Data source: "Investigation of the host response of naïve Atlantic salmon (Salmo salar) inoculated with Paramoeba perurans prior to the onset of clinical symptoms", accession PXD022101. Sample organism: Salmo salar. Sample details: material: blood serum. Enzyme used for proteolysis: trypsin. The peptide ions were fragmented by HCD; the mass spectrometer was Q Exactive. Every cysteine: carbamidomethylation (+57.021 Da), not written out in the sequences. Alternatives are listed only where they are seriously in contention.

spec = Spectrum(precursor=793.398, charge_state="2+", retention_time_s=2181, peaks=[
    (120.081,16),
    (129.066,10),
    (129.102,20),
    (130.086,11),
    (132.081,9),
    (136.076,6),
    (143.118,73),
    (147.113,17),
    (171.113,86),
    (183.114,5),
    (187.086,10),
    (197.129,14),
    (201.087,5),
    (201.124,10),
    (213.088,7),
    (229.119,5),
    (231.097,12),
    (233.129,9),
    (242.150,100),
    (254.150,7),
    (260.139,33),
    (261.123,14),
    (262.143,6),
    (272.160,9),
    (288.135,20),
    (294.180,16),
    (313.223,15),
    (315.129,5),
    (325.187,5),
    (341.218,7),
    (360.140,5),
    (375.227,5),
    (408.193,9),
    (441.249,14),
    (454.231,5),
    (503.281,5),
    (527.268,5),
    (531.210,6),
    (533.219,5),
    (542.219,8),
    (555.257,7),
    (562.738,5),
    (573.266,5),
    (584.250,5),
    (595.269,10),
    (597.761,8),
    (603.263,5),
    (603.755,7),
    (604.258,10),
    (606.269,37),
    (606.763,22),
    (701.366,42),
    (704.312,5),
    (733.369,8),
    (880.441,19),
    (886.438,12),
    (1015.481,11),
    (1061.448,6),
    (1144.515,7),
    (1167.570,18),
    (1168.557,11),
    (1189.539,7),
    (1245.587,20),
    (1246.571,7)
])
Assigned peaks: Imm-F (120.081), y1-18 (129.102), y1-17 (130.086), Imm-Y (136.076), a2 (143.118), y1 (147.113), b2 (171.113), int. VT-18 (183.114), int. VT (201.124), int. TE-18 (213.088), int. TE (231.097), int. PY-28 (233.129), b3 (242.150), int. AVT-18 (254.150), int. PY (261.123), int. AVT (272.160), y2 (294.180), a4 (313.223), int. EGQ (315.129), b4 (341.218), int. TEE (360.140), int. PYF (408.193), y3 (441.249), int. PYFF (555.257), y5 (701.366), y7 (886.438), y8 (1015.481), y9 (1144.515), y10 (1245.587)
First choice: AVAVTEEGQPYFFK [99%]
PTMs: none; Chemical formula: C75H108N16O22; Theoretical neutral mass: 1584.7824 Da; Explained intensity: 62%; Protein's organism: Salmo salar